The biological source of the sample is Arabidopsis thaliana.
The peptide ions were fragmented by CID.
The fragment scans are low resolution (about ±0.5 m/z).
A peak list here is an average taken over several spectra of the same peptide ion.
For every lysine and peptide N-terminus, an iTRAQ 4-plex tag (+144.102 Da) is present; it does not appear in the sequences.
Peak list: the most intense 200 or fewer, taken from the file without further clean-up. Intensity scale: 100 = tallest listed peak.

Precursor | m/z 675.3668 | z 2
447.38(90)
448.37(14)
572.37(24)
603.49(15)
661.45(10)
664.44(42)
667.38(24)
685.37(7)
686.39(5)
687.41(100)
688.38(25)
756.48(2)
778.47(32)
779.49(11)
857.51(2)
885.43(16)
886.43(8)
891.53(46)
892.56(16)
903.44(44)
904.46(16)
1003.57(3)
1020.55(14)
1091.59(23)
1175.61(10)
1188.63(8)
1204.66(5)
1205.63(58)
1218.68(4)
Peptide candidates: {"NAELDSEKR": 0.99}
Elemental formula: C50[13C]6H96N16[15N]2O20
Cleavages seen: 7 of 8
Order not shown by the fragments: S6-E7
Fragment annotation: 447.38 y(2), 778.47 y(5), 891.53 y(6), 1020.55 y(7), 1091.59 y(8), 572.37 b(4), 687.41 b(5), 903.44 b(7), 1175.61 b(8), 1003.57 y(7)-NH3, 756.48 b(6)-H2O, 885.43 b(7)-H2O, 448.37 y(2) iso1, 688.38 b(5) iso1, 779.49 y(5) iso1, 892.56 y(6) iso1, 904.46 b(7) iso1